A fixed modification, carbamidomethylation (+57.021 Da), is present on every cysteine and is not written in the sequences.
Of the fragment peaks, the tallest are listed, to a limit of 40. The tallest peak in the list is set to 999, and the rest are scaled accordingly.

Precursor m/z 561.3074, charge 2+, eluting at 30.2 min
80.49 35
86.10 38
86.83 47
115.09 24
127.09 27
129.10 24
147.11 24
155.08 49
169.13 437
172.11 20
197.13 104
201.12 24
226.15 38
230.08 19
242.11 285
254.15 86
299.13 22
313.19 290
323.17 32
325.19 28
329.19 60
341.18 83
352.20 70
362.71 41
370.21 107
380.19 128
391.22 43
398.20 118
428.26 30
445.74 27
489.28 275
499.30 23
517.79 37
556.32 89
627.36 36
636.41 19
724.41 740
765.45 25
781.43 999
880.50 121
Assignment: SGPVGPAGAVGPR (confidence 0.99)
Formula: C48H80N16O15; Calculated monoisotopic mass: 1120.5989 Da; Share of listed intensity explained: 90%; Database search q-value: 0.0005; Protein: Collagen alpha-2(I) chain (COL1A2, P08123); Location: 984-996; Protein's organism: Homo sapiens; Residues the ladder does not order: G11-R13
Peaks accounted for: int GP-CO (127.09) | int GP (155.08) | int PV-CO (169.13) | int PV (197.13) | b3 (242.11) | int GPV (254.15) | a4 (313.19) | b4-H2O (323.17) | int VGPA (325.19) | y3 (329.19) | b4 (341.18) | y8++ (362.71) | a5 (370.21) | b5-H2O (380.19) | y9++ (391.22) | b5 (398.20) | y4 (428.26) | y11++ (489.28) | y5 (499.30) | y12++ (517.79) | y6 (556.32) | y7 (627.36) | y8 (724.41) | y9 (781.43) | y10 (880.50)

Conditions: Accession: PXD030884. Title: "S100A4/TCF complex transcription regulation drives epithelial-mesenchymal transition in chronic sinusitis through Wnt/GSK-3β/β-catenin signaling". organism=Homo sapiens. Experimental condition: material: nasal mucosa tissue; clinical group: chronic rhinosinusitis. Digestion: trypsin. Fragmentation by HCD; spectra measured on Q Exactive HF.